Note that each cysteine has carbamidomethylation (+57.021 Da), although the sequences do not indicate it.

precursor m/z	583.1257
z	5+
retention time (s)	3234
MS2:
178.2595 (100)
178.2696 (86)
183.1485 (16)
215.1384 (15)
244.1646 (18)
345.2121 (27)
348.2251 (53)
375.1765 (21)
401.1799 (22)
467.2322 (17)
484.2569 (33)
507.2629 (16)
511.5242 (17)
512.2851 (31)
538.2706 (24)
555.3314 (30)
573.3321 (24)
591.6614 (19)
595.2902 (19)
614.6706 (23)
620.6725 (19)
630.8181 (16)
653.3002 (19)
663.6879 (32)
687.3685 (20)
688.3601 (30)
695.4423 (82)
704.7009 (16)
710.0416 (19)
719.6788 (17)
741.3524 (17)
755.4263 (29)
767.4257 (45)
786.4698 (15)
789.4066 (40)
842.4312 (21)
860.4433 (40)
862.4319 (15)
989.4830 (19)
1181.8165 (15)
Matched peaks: {"244.1646": "y(2) +PK", "695.4423": "y(7)", "348.2251": "y(7)²⁺", "375.1765": "b(6)²⁺", "862.4319": "b(7) +I", "767.4257": "b(13)²⁺", "591.6614": "b(16)³⁺ +PAA", "620.6725": "b(17)³⁺ +S"}
Rank 1: RGDHPWIPKPVHIPAASQASAPILGAPK (prob. 90%)
Modifications: none | Formula: C134H211N39O34 | Calculated monoisotopic mass: 2910.5981 Da | Intensity explained: 24% | Cleavages seen: 7 of 27 | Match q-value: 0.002 | Protein match: Microtubule associated protein 6 (MAP6, A0A8I5NZJ8) | Position in protein: 169-196 | Neutral mass: 2910.592 Da | Order taken from the database: R1-W6, P8-I13, P14-A16, Q18-A21, P22-A26, P27-K28
Looks chimeric with: GPDGLTAFEATDNQAIK (3+, m/z 583.29): y(5) 573.3321, y(6) 688.3601, y(7) 789.4066, y(8) 860.4433, y(9) 989.4830

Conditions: Sample details: organism: Papio (baboon). The protease here was trypsin. Instrument: Orbitrap Fusion Lumos (fragmentation by HCD).